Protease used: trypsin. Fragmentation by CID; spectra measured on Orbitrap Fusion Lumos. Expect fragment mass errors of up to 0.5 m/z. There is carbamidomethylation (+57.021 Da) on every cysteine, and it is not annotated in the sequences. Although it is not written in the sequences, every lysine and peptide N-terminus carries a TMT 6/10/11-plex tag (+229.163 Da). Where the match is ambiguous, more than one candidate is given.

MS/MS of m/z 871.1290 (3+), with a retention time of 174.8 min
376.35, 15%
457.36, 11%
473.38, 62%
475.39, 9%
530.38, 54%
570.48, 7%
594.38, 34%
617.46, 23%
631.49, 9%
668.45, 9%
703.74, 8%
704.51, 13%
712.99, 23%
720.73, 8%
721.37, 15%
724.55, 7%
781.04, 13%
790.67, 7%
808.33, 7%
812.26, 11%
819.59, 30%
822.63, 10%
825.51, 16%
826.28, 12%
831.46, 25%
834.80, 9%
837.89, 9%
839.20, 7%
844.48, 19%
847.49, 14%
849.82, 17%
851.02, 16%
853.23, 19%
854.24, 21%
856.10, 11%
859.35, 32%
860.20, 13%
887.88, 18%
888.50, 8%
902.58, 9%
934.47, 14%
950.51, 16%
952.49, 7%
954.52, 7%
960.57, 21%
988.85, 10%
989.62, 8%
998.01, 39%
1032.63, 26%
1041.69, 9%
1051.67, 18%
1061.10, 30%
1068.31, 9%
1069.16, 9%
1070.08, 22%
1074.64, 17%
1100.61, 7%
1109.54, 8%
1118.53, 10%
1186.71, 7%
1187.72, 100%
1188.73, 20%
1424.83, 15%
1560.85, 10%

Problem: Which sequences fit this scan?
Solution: SSVQTDINLPYLTMDSSGPK [secure, 99%]

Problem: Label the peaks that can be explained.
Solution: b9 (1187.72); y2 (473.38); y3 (530.38); b16^2 (998.01); b9^2 (594.38); y6 (819.59); b18-18^2 (1061.10); b17-18^2 (1032.63); b13^2 (831.46); y11^2 (712.99); y4 (617.46); b18^2 (1070.08); b7 (960.57); b9+i (1188.73); y8 (1051.67); b8 (1074.64); y7 (950.51); y1 (376.35); y11 (1424.83); b6 (847.49); y5 (704.51); b12^2 (781.04); b13-18^2 (822.63); b19^2 (1118.53); b12 (1560.85); a3 (475.39); b17^2 (1041.69); b4 (631.49); b19-18^2 (1109.54); b11^2 (724.55); b15^2 (954.52)